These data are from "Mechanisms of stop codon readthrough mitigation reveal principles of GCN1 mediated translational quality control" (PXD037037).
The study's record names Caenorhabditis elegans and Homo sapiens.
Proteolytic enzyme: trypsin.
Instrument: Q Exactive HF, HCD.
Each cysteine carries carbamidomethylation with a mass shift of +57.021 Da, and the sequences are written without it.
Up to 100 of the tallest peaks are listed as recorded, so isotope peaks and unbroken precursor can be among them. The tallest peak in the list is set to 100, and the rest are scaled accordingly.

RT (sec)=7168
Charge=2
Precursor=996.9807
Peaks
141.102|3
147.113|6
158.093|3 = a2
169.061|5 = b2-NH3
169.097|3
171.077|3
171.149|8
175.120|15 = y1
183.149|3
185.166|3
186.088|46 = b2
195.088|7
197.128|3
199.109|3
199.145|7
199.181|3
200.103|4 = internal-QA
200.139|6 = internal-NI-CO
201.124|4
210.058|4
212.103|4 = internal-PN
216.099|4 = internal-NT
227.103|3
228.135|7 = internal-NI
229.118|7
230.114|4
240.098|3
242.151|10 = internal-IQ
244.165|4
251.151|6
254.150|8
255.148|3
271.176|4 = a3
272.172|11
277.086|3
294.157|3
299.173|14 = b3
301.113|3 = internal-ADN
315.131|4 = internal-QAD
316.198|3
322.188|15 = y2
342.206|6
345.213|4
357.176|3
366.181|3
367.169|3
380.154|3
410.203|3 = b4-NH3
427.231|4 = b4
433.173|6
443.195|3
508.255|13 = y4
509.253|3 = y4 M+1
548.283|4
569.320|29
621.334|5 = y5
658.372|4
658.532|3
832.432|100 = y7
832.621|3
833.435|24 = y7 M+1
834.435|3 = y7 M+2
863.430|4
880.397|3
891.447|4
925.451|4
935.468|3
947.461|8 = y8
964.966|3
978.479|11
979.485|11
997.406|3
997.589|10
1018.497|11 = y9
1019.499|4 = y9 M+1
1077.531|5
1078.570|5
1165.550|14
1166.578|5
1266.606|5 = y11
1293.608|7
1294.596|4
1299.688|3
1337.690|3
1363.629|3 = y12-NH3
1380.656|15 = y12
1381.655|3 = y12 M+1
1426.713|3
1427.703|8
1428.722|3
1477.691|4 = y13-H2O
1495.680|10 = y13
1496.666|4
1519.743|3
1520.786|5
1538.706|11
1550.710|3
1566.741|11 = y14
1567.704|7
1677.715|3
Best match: ANIQADNTFADPNIGEFR
Chance of being right: 99%
Not ruled out: n/a
Calculated mass: 1991.9337 Da | Precursor mass error: +6.6 ppm | Share of listed intensity explained: 52% | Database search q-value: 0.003 | From protein: Semaphorin-2A (mab-20, Q95XP4) | Taxon: Caenorhabditis elegans | Observed mass: 1991.947 Da | Cleavage: one end was not made by the enzyme | Order taken from the database: A1-N2, T8-F9, P12-N13, G15-E16